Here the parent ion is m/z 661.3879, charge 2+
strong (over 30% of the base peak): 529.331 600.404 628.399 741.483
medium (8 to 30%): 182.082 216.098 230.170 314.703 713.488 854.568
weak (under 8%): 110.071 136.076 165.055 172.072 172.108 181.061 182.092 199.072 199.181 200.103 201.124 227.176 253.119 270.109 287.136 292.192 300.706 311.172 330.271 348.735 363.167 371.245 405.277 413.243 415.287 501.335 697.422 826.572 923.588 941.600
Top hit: K(+229.16)GNVILSQAY
Estimated probability: 98%
Modifications: a TMT 6/10/11-plex tag on K1
Calculated monoisotopic mass: 1320.7604 Da
Precursor mass error: +0.6 ppm
Explained intensity: 86%
Backbone bonds with an ion: 8 of 9
Protein match: Histone H2A.v (His2Av, P08985)
Assigned peaks: 628.40 b4, 529.33 b3, 741.48 b5, 600.40 a4, 216.10 int. SQ, 713.49 a5, 182.08 y1, 230.17 tag ion, 854.57 b6, 136.08 imm Y, 287.14 int. SQA, 415.29 b2, 923.59 b7-18, 363.17 y3-18, 371.25 b5^2+, 201.12 int. LS, 199.18 int. IL-28, 826.57 a6, 253.12 y2, 501.34 a3, 172.11 int. QA-28, 200.10 int. QA, 172.07 int. GN, 941.60 b7, 330.27 a1, 227.18 int. IL

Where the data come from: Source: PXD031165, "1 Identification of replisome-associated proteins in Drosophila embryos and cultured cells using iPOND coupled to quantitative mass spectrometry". The sample was taken from Drosophila melanogaster. Conditions of this sample: extract: iPOND streptavidin pull-down of EdU-labelled nascent chromatin; multiplexed conditions: EdU pulse and thymidine chase replicates. Protein cleavage by trypsin. Note that fragmentation was by HCD.